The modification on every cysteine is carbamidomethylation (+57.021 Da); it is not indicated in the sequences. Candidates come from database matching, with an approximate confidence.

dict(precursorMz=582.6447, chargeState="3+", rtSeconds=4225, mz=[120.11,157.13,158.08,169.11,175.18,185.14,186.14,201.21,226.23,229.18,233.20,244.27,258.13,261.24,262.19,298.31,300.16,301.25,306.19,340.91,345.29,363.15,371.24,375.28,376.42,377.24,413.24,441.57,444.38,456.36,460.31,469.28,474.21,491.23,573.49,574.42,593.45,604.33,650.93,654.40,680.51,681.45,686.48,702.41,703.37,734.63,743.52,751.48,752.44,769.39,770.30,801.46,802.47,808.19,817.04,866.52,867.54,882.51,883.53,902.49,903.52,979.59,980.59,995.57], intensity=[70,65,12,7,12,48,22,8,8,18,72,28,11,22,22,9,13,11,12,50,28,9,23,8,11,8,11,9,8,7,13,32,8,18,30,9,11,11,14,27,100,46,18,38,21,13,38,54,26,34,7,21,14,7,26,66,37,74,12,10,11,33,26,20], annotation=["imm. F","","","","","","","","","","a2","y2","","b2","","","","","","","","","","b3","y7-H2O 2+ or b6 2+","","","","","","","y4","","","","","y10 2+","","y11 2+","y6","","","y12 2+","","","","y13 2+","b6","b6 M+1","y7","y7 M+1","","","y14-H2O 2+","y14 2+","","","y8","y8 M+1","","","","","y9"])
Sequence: IFNADW(kyn)IIDGKPQPK, probability 90%
Modified residues: oxidation to kynurenine on W6
Monoisotopic mass: 1744.9148 Da
Matched intensity: 39%
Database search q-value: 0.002
Residues the ladder does not order: G10-K11, P12-Q13, P14-K15

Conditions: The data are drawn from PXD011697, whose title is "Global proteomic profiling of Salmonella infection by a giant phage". Sample details: organism: Salmonella enterica serovar Typhimurium; material: cells; medium: M9CA medium with glucose. Digest: trypsin. Instrument used: Orbitrap Fusion Lumos. Fragment masses are of low resolution, good to about 0.5 m/z.